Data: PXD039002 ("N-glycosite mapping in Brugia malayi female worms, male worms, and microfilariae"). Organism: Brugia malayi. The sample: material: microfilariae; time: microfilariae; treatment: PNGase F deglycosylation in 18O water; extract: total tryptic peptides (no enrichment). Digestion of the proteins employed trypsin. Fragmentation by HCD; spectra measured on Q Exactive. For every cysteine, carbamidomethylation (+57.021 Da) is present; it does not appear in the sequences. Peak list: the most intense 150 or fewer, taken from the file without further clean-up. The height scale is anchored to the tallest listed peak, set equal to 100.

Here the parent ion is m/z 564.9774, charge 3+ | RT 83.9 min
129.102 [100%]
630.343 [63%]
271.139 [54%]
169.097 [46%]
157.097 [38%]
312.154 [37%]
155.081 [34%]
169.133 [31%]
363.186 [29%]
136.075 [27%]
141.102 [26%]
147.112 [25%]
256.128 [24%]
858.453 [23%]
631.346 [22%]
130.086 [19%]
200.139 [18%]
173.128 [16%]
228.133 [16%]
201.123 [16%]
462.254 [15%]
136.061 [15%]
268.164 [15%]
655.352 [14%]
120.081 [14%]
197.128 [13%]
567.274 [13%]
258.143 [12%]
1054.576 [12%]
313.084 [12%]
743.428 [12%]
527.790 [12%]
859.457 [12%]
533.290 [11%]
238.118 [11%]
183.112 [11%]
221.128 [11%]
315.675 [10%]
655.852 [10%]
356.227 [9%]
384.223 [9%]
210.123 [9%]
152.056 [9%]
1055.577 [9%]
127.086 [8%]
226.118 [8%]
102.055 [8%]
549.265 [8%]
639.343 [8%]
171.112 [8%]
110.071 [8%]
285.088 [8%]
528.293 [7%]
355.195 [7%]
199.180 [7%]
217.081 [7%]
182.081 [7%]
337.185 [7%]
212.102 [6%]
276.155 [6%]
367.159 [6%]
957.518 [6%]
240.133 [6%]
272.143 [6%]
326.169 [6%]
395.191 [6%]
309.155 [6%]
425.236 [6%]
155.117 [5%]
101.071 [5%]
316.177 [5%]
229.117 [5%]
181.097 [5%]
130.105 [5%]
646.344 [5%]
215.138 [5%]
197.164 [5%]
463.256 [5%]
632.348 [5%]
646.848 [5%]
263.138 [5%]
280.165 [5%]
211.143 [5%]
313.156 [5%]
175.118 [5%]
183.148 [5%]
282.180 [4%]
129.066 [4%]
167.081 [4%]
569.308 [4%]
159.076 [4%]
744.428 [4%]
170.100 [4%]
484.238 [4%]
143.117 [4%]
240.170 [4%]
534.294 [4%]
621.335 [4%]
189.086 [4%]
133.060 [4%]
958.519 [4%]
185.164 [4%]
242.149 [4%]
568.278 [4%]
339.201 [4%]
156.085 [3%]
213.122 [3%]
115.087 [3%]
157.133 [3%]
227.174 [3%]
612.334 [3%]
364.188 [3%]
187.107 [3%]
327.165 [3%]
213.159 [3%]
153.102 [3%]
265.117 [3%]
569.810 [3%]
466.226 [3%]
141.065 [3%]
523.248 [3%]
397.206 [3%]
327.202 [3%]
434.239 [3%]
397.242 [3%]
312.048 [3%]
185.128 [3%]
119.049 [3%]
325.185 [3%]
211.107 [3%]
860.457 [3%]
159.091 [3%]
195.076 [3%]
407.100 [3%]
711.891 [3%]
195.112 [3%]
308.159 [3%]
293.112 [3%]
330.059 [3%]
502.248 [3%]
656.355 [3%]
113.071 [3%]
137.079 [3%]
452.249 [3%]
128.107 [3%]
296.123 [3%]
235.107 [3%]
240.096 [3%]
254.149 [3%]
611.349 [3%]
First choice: GVNLPGTPVDLPAVSEK [very strong]
PTMs: none | Calculated mass: 1691.9094 Da | Precursor error: +0.6 ppm | Explained intensity: 74% | From protein: Pyruvate kinase (Bma-pyk-1, A0A0K0JAY7) | Taxon: Brugia malayi | Precursor neutral mass: 1691.910 Da
Fragment matches: 102.055 is imm E, 127.086 is int. PG-CO, 129.102 is a2, 130.086 is y1-NH3, 130.105 is a2 iso1, 141.065 is int. GT-H2O, 141.102 is int. PA-CO, 143.117 is int. AV-CO, 147.112 is y1, 155.081 is int. PG, 156.085 is int. PG iso1, 157.097 is b2, 159.076 is int. GT, 169.097 is int. PA, 169.133 is int. PV-CO, 170.100 is int. PA iso1, 171.112 is int. AV, 183.148 is int. LP-CO, 187.107 is int. VS, 189.086 is int. SE-CO, 197.128 is int. PV, 200.139 is int. NL-CO, 201.123 is int. DL-CO, 211.143 is int. LP, 217.081 is int. SE, 228.133 is int. NL, 229.117 is int. DL, 238.118 is int. PGT-H2O, 256.128 is int. PGT, 258.143 is y2-H2O, 268.164 is int. LPG, 271.139 is b3, 272.143 is b3 iso1, 276.155 is y2, 282.180 is int. LPA, 312.154 is int. PVD, 313.156 is int. PVD iso1, 315.675 is y6^2+, 316.177 is y6^2+ iso1, 325.185 is int. NLP, 326.169 is int. DLP, 327.202 is int. VNL, 355.195 is int. GTPV, 356.227 is a4, 363.186 is y3, 364.188 is y3 iso1, 384.223 is b4, 397.206 is int. DLPA, 425.236 is int. PVDL, 452.249 is int. PGTPV, 462.254 is y4, 463.256 is y4 iso1, 484.238 is int. PAVSE, 527.790 is y10^2+, 528.293 is y10^2+ iso1, 533.290 is y5, 534.294 is y5 iso1, 567.274 is int. PGTPVD, 568.278 is int. PGTPVD iso1, 569.308 is y11-H2O^2+, 569.810 is y11-H2O^2+ iso1, 611.349 is a7, 612.334 is y6-H2O, 621.335 is b7-H2O, 630.343 is y6, 631.346 is y6 iso1, 632.348 is y6 iso2, 639.343 is b7, 646.344 is y13-H2O^2+, 646.848 is y13-H2O^2+ iso1, 655.352 is y13^2+, 655.852 is y13^2+ iso1, 656.355 is y13^2+ iso2, 711.891 is y14^2+, 743.428 is y7, 744.428 is y7 iso1, 858.453 is y8, 859.457 is y8 iso1, 860.457 is y8 iso2, 957.518 is y9, 958.519 is y9 iso1, 1054.576 is y10, 1055.577 is y10 iso1